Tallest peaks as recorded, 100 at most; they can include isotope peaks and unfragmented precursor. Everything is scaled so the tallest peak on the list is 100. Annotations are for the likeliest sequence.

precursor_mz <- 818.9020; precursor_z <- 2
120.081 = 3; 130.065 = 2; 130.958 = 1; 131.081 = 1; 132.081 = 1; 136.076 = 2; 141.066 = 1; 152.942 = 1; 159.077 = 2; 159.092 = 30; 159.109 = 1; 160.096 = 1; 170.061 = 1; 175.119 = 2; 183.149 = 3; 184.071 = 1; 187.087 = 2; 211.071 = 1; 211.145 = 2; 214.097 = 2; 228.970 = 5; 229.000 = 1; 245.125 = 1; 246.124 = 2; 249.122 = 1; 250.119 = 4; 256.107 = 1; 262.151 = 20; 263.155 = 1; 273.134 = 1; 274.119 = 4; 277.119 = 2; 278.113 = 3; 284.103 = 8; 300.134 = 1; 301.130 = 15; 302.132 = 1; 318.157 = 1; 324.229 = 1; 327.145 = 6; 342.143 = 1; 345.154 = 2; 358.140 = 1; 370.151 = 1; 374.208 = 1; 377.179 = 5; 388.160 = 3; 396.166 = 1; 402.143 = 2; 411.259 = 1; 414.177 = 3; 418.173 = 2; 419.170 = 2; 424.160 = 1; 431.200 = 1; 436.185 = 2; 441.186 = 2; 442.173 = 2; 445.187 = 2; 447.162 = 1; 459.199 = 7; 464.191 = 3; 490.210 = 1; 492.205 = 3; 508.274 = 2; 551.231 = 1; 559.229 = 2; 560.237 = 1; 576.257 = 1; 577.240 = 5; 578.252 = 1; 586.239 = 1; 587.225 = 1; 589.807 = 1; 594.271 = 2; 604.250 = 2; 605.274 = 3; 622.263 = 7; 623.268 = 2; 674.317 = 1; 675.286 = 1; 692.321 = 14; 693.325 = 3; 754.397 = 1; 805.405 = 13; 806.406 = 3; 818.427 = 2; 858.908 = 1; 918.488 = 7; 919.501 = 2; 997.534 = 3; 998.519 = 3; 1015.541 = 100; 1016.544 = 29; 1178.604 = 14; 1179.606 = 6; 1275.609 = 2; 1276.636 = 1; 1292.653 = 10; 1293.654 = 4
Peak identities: 175.119 (y1 +R), 262.151 (y2 +S), 377.179 (y3 +D), 492.205 (y4 +D), 692.321 (y6 +SL), 805.405 (y7 +L), 918.488 (y8 +I), 1015.541 (y9 +P), 508.274 (y9^2), 1178.604 (y10 +Y), 589.807 (y10^2), 1292.653 (y11 +N), 345.154 (b3 +AAW(ox)), 459.199 (b4 +N), 622.263 (b5 +Y), 245.125 (y2-NH3), 674.317 (y6-H2O), 997.534 (y9-H2O), 998.519 (y9-NH3), 327.145 (b3-H2O), 441.186 (b4-H2O), 442.173 (b4-NH3), 604.250 (b5-H2O), 594.271 (a5), 183.149 (int PI-CO), 211.145 (int PI), 246.124 (int AW(ox)-CO), 250.119 (int NY-CO), 274.119 (int AW(ox)), 278.113 (int NY), 324.229 (int PIL), 374.208 (int YPI), 388.160 (int AW(ox)N), 411.259 (int PILS), 577.240 (int W(ox)NYP), 136.076 (imm Y), 159.092 (imm W), 160.096 (imm W isotope), 263.155 (y2 isotope), 623.268 (b5 isotope), 693.325 (y6 isotope), 806.406 (y7 isotope), 1016.544 (y9 isotope), 1179.606 (y10 isotope), 1293.654 (y11 isotope)
Proposed sequence: AAW(ox)NYPILSLDDSR
Reliability: 65%
Runners-up: anything else [35%]
Neutral mass: 1635.789 Da

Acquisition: The peptides come from proteins digested with trypsin. Instrument used: Orbitrap Exploris 480. Fragmentation used: HCD.